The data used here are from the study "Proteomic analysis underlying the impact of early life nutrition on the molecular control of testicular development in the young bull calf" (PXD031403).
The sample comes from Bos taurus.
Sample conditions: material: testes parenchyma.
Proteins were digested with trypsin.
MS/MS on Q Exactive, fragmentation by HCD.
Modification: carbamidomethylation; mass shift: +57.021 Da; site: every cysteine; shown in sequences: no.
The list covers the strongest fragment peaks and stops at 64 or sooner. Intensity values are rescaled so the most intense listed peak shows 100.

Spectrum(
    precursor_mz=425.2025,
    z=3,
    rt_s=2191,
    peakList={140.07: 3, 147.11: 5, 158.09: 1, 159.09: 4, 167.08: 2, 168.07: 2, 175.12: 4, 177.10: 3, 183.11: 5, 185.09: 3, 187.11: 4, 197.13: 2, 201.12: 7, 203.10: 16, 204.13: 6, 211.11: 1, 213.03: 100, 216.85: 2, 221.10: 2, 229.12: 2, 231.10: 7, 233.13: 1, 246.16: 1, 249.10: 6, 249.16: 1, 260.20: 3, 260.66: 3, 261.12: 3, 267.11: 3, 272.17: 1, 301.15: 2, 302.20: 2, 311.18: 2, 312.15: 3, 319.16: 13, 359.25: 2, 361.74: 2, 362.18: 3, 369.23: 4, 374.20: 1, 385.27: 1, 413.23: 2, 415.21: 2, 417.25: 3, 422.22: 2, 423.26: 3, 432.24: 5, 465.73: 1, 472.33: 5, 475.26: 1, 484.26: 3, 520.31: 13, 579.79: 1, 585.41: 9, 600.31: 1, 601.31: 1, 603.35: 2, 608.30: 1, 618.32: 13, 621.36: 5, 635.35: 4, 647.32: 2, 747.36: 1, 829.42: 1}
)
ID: NADLDNFATHR
Posterior probability: 90%
Alternatives: none in contention
Elemental formula: C53H80N18O19
Error: +0.8 ppm
Intensity explained: 3%
Protein's organism: Bos taurus
Order taken from the database: N1-F7, T9-H10
Peak identities:
* 175.12 = y(1)
* 484.26 = y(4)
* 413.23 = y(3)
* 158.09 = a(2)
Probably mixed in: TEWLDGK/2 at m/z 424.71, with y(1) 147.11, y(2) 204.13, b(2) 231.10, y(3) 319.16, y(4) 432.24, y(5) 618.32, y(6) 747.36